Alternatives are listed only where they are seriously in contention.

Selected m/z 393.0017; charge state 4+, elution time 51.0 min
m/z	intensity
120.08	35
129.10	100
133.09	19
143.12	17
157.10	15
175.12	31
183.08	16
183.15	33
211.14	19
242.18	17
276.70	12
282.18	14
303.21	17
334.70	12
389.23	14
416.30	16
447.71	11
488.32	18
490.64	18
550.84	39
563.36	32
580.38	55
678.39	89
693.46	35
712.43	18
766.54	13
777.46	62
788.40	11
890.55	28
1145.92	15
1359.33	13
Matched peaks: 175.12 (y1 +R), 303.21 (y2 +K), 416.30 (y3 +L), 563.36 (y4 +F), 282.18 (y4++), 678.39 (y5 +D), 777.46 (y6 +V), 389.23 (y6++), 890.55 (y7 +I), 550.84 (y9++ +PI), 490.64 (y13+++), 157.10 (b2 +VG), 129.10 (a2), 183.15 (int(PI-CO)), 211.14 (int(PI)), 242.18 (int(LK)), 120.08 (F immonium)
ID: VGALKPIIVDFLKR
Probability: 99%
Modified residues: none
Chemical formula: C75H129N19O17
Theoretical neutral mass: 1567.9814 Da
Precursor mass error: -2.3 ppm
Explained intensity: 68%
Bond coverage: 10 of 13
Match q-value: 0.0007
Source protein: Vacuolar protein sorting-associated protein 18 homolog (vps-18, Q23194)
Organism: Caenorhabditis elegans
Precursor neutral mass: 1567.978 Da

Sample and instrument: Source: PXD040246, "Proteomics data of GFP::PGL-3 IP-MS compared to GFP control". The sample was taken from Caenorhabditis elegans. Sample details: material: embryos; treatment: heat stress (26 °C); extract: GFP-Trap immunoprecipitation. Digestion: trypsin. Fragment spectra were generated by HCD and measured on Orbitrap Exploris 480.